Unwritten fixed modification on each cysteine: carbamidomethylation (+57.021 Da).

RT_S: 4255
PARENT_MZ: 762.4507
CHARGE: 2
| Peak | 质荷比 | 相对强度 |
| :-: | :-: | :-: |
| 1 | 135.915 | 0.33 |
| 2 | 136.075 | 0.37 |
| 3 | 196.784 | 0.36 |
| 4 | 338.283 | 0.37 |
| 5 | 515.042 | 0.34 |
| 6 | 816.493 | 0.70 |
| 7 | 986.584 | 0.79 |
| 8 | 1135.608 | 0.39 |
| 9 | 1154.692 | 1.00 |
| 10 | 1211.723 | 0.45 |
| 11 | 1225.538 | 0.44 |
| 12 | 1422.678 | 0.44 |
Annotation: y8 816.49, y10 986.58, y12 1154.69, y13 1211.72
Assignment: IAGAGPAGLTAALTLAR
Estimated confidence: strong
Runners-up: -
Modifications: none | Theoretical neutral mass: 1522.8831 Da | Precursor mass error: +2.4 ppm | Explained intensity: 49% | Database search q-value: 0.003 | Protein: DNA, SC038 (AO090038000016, Q2U3I9) | Protein positions: 9-25 | Protein's organism: Aspergillus oryzae | Neutral mass: 1522.887 Da | Termini: one end was not made by the enzyme | Order not shown by the fragments: I1-A4, P6-A7, G8-L9, T10-R17

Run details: The study covers Lathyrus oleraceus and Aspergillus oryzae RIB40. Aqueous extracts of colonized peas; SDC lysis, TCEP/CAA reduction-alkylation, Lys-C/trypsin digestion, C18 cleanup; nanoLC C18 85 min gradient, Orbitrap Exploris 480 DDA HCD, technical triplicates. Sample details: material: aqueous extract of colonized pea; time: 7 days; medium: whole yellow pea (solid-state fermentation). Cleaved with trypsin. For these measurements the instrument was Orbitrap Exploris 480.